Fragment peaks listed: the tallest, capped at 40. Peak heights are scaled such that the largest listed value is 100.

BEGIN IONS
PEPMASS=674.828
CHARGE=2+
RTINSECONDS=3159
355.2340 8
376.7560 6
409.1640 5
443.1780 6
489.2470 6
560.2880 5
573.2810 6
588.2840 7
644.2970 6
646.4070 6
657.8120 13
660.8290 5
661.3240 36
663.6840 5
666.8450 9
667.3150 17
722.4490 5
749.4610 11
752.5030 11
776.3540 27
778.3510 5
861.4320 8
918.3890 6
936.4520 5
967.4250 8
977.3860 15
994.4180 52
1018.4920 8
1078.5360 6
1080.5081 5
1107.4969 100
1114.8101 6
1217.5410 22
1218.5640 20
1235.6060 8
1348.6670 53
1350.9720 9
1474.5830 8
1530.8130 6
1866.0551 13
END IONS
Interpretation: LQIW[+31.9898]DTAGQER
Conf.: 65%
Alternative assignments: LQLW[+31.9898]DTAGQER, probability 20%
Ion assignments, assuming the first:
* 1107.50 = y9
* 994.42 = y8
* 661.32 = y6
* 776.35 = y7
* 1217.54 = y10-H2O
* 977.39 = y8-NH3
* 355.23 = b3
* 644.30 = y6-NH3
* 489.25 = y4
* 560.29 = y5

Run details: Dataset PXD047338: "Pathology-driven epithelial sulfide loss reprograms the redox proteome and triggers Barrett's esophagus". In terms of species, the sample is from Homo sapiens. Protease: trypsin. Data were collected on timsTOF Pro 2.